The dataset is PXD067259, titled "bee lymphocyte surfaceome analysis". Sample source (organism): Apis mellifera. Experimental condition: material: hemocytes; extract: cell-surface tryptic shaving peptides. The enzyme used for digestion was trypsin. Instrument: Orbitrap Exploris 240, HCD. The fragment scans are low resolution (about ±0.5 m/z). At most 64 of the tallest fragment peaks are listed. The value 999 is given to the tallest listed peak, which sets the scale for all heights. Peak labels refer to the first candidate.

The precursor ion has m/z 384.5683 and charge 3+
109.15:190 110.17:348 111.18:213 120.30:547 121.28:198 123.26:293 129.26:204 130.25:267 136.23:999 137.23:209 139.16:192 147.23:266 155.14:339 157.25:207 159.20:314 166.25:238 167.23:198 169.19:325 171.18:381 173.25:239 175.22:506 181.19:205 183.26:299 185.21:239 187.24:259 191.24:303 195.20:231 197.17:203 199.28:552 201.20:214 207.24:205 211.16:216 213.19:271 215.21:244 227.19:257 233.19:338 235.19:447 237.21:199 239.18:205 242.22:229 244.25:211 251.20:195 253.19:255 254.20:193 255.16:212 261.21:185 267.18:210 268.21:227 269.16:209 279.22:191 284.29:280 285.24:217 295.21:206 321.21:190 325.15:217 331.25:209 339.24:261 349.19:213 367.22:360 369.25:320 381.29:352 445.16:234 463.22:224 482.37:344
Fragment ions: y1 175.22, y3 369.25, y4 482.37, b2 227.19, a2 199.28, Imm-H 110.17
Potential peptides:
1. LLTSAAILGHR	very likely
Modified residues: none | Formula: C51H90N16O14 | Cleavages seen: 4 of 10 | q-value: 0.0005 | Protein: Protein sel-1 homolog 1 (LOC409281, A0A7M7MNA5) | Residues: 174-184 | Neutral mass: 1150.683 Da | Order taken from the database: T3-I7, G9-H10